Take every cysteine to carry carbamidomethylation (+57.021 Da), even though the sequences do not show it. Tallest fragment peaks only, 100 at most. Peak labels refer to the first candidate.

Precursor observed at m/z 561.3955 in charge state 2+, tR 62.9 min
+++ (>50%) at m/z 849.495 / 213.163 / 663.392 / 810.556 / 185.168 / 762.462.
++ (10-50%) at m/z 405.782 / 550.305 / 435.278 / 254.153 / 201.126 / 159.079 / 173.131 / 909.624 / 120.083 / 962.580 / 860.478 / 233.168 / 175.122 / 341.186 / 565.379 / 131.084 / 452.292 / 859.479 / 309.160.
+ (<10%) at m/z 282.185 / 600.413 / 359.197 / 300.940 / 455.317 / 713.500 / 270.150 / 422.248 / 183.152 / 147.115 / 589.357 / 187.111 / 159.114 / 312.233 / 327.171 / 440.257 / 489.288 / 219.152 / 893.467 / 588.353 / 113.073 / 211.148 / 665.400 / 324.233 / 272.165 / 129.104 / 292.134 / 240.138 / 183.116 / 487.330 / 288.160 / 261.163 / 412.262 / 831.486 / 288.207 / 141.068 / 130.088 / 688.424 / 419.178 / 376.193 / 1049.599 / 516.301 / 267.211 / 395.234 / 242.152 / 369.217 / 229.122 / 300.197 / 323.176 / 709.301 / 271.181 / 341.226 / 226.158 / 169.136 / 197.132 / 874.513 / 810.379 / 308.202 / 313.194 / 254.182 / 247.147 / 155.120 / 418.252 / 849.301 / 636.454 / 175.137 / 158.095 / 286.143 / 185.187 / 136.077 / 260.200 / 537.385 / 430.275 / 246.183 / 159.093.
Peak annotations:
147.115,y1 +K
246.183,y2 +V
487.330,y4 +QI
600.413,y5 +L
713.500,y6 +L
810.556,y7 +P
405.782,y7(2+)
909.624,y8 +V
455.317,y8(2+)
213.163,b2 +LV
312.233,b3 +V
129.104,y1-18
130.088,y1-17
185.168,a2
324.233,internal PLL
452.292,internal PLLQ
565.379,internal PLLQI
Candidates, best first:
#1 LVVPLLQIVK (very high, 99%)
Modifications: none
Theoretical neutral mass: 1120.7584 Da
Explained intensity: 32%
Backbone bonds with an ion: 7 of 9
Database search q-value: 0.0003
Stretches of unproven order: L1-V2, Q7-I8

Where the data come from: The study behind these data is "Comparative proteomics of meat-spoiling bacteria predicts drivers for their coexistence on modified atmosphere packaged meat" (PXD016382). Experimental condition: material: bacterial cells; medium: meat simulation medium; time: exponential growth phase. The proteins were cleaved with trypsin. For these measurements the instrument was Q Exactive HF-X and fragmentation was done by HCD.